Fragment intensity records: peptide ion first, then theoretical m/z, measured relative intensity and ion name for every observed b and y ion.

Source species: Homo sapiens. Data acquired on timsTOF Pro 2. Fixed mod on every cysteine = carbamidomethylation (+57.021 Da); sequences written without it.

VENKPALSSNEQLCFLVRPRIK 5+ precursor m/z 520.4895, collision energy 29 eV
229.12	24	b(2)
343.16	31	b(3)
441.31	50	y(7)²⁺
513.35	22	y(4)
514.84	33	y(8)²⁺
520.77	57	b(10)²⁺
585.29	26	b(11)²⁺
594.86	100	y(9)²⁺
639.35	43	b(6)
649.32	25	b(12)²⁺
651.40	55	y(10)²⁺
715.43	69	y(11)²⁺
779.95	15	y(12)²⁺
926.49	21	b(9)
1028.67	13	y(8)

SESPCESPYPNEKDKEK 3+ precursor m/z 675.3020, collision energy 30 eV
217.08	68	b(2)
304.11	100	b(3)
812.37	88	y(13)²⁺
860.90	58	y(14)²⁺
904.41	63	y(15)²⁺
968.93	84	y(16)²⁺
987.51	37	y(8)

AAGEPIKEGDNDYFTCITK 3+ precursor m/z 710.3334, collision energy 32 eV
329.15	66	b(4)
361.24	32	y(3)
385.20	21	y(6)²⁺
484.74	46	b(10)²⁺
521.28	38	y(4)
524.24	37	y(8)²⁺
539.28	18	b(6)
541.76	43	b(11)²⁺
581.27	30	y(9)²⁺
599.27	55	b(12)²⁺
622.32	50	y(5)
667.29	37	y(11)²⁺
680.80	33	b(13)²⁺
769.39	66	y(6)
795.86	29	y(13)²⁺
796.42	17	b(8)
852.40	11	y(14)²⁺
900.93	52	y(15)²⁺
932.45	49	y(7)
965.45	33	y(16)²⁺
968.47	21	b(10)
993.96	100	y(17)²⁺
1047.48	10	y(8)
1082.51	29	b(11)
1197.54	17	b(12)
1333.57	24	y(11)
1360.60	21	b(13)

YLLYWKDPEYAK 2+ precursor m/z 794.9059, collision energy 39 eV
381.21	91	y(3)
553.30	100	b(4)
607.31	50	y(5)
722.34	56	y(6)
739.38	41	b(5)
982.50	84	b(7)
1036.51	54	y(8)
1199.57	8	y(9)

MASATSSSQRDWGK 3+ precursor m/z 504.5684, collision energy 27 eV
203.08	38	b(2)
390.21	24	y(3)
482.24	56	y(8)²⁺
504.23	28	b(10)²⁺
505.24	30	y(4)
525.75	43	y(9)²⁺
561.75	28	b(11)²⁺
576.28	52	y(10)²⁺
611.79	32	y(11)²⁺
655.31	100	y(12)²⁺
661.34	18	y(5)
683.30	18	b(13)²⁺
690.83	88	y(13)²⁺
789.40	12	y(6)
876.43	9	y(7)
963.46	11	y(8)
1050.50	25	y(9)
1151.54	16	y(10)